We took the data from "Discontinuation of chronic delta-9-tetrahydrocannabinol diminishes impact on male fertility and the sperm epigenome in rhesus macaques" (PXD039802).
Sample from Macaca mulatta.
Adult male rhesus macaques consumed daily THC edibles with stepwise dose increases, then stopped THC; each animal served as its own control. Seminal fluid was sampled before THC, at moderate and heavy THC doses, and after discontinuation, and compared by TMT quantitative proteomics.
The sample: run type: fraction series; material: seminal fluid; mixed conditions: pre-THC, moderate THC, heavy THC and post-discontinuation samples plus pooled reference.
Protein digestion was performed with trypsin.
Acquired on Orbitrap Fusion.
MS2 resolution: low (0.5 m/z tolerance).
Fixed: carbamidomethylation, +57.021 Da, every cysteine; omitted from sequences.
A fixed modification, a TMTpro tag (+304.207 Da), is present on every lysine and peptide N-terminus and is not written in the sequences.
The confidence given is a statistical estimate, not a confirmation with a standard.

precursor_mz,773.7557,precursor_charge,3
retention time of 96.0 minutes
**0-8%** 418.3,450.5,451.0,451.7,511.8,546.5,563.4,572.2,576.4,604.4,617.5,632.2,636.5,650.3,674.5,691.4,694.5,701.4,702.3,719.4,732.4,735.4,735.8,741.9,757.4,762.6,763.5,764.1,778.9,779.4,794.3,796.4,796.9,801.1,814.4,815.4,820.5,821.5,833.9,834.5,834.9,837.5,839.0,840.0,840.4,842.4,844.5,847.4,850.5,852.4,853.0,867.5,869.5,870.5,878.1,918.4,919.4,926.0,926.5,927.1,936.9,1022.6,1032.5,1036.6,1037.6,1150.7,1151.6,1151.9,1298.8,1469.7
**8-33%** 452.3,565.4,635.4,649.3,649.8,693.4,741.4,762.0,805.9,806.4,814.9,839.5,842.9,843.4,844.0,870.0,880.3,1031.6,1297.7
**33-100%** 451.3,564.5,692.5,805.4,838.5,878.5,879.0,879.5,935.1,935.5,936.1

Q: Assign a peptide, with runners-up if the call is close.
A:
1) LADSFPTNFGDSAGALK, probability 99%

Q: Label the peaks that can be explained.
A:
451.3 → y1
878.5 → b15++
564.5 → y2
935.5 → b6
935.1 → b16++
692.5 → y4
838.5 → b5
805.4 → b13-H2O++
842.9 → b14++
565.4 → y2 isotope
693.4 → y4 isotope
649.3 → b9++
635.4 → y3
1297.7 → b9
741.4 → y12++
691.4 → b4
1150.7 → b8
735.4 → b11++
763.5 → y5
1298.8 → b9 isotope
418.3 → b1
778.9 → b12++
604.4 → b3
1022.6 → y8
1036.6 → b7
1151.6 → b8 isotope
674.5 → y4-H2O
850.5 → y6
1469.7 → b11
636.5 → y3 isotope
1037.6 → b7 isotope
617.5 → y3-H2O
511.8 → y8++

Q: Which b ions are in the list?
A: b1, b3, b4, b5, b6, b7, b8, b9, b11, b12, b14, b15 and b16.